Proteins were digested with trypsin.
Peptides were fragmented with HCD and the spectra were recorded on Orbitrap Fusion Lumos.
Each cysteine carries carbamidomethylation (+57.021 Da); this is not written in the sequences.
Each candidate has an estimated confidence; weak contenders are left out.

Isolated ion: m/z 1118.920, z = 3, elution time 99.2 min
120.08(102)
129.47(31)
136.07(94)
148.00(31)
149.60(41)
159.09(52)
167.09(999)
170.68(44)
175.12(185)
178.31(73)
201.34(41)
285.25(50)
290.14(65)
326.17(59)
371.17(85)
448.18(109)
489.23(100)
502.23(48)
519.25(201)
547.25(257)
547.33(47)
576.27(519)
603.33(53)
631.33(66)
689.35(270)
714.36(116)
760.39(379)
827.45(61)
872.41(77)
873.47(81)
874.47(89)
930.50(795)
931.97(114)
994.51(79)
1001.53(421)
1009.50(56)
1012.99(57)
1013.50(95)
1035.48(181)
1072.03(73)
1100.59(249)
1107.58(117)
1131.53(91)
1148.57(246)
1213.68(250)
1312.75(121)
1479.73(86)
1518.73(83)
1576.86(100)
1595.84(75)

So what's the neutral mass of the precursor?
With 1.00728 as the proton mass, (m/z − 1.00728) × 3 = 3353.738 Da.

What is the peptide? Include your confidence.
1) FDVNAPDLYIPAMAFITYVLVAGLALGTQDR - 99%

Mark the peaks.
175.12 -> y1, 290.14 -> y2, 519.25 -> y4, 576.27 -> y5, 689.35 -> y6, 760.39 -> y7, 873.47 -> y8, 930.50 -> y9, 1001.53 -> y10, 1100.59 -> y11, 1213.68 -> y12, 1312.75 -> y13, 1576.86 -> y15, 547.25 -> b5, 872.41 -> b8, 1035.48 -> b9, 1148.57 -> b10, 1518.73 -> b14, 502.23 -> y4-NH3, 1595.84 -> y30-NH3++, 1131.53 -> b10-NH3, 326.17 -> internal PDL, 371.17 -> internal PAMA, 489.23 -> internal PDLY, 631.33 -> internal PAMAFI, 120.08 -> immonium F, 136.07 -> immonium Y, 874.47 -> y8 isotope

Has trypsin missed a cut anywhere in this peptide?
No.

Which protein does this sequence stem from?
Protein YIF1B (YIF1B, Q5BJH7), residues 150 to 180.